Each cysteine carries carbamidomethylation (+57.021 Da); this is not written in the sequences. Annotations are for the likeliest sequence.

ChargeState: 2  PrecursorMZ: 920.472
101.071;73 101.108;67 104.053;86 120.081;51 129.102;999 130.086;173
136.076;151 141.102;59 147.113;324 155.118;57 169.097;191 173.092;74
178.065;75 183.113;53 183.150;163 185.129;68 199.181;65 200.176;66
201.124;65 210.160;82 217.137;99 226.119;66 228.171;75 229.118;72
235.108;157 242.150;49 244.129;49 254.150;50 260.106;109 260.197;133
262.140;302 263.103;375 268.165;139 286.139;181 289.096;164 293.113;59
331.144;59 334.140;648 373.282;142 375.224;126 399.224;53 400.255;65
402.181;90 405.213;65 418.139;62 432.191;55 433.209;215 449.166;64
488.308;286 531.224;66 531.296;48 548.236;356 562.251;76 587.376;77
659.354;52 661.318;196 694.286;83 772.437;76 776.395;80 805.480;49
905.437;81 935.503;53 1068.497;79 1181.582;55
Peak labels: 101.071 = immonium Q, 101.108 = a(1), 104.053 = immonium M, 129.102 = y(1)-H2O, 130.086 = y(1)-NH3, 136.076 = immonium Y, 147.113 = y(1), 200.176 = a(2), 210.160 = b(2)-H2O, 228.171 = b(2), 244.129 = y(2)-H2O, 262.140 = y(2), 331.144 = int(AMQ), 375.224 = y(3), 400.255 = b(4), 402.181 = int(CQL), 405.213 = int(QLY), 418.139 = int(ECQ), 432.191 = int(TAMQ), 488.308 = y(4), 531.224 = int(ECQL), 531.296 = b(5), 659.354 = b(6), 772.437 = b(7), 776.395 = y(6), 905.437 = y(7), 935.503 = b(8), 1068.497 = y(8), 1181.582 = y(9)
Call: KVTAMQLYECQLIDK (99%)
Modified residues: only the fixed ones; Bonds covered: 11 of 14; Protein: Desmoplakin (Dsp, E9Q557); Taxon: Mus musculus; Residues whose order the peaks leave open: K1-V2, T3-A4, C10-Q11

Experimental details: Sample source (organism): Mus musculus. Conditions of this sample: fraction: SAX fraction pH 3. Cleavage enzyme: trypsin. The technique used to fragment the peptides was HCD.